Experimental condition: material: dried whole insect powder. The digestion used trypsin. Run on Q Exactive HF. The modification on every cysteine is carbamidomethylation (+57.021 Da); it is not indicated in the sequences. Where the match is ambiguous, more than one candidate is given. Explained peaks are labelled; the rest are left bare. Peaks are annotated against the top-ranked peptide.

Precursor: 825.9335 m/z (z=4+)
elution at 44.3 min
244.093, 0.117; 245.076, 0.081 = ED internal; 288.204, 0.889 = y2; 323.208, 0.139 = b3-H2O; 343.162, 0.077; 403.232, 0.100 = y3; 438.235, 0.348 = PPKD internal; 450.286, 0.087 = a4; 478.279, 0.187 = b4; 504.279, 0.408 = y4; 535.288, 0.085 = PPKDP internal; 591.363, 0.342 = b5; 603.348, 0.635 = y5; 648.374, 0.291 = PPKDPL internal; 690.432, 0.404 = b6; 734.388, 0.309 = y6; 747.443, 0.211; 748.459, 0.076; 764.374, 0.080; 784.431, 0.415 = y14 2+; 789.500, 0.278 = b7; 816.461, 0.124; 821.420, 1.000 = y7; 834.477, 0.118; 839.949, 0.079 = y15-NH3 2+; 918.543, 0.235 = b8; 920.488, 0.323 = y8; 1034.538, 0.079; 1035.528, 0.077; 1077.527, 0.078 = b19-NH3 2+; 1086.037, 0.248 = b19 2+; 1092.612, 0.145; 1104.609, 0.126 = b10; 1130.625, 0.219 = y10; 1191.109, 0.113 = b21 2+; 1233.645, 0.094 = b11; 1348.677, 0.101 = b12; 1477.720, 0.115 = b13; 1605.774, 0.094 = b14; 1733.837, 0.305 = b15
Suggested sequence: LINHIVVEGEEDEQQPPKDPLVSMVTDLR
Est. probability: 99%
Other possibilities: none found
Modifications: none
Theoretical neutral mass: 3299.6708 Da
Error: +10.3 ppm
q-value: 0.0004
Protein match: Vitellogenin B (A0A4Y5R7W2)
Position in protein: 379-407
Measured neutral mass: 3299.705 Da
Cleavage: one end was not made by the enzyme
Order taken from the database: L1-H4, G9-E10, P16-D19, P20-L21, L28-R29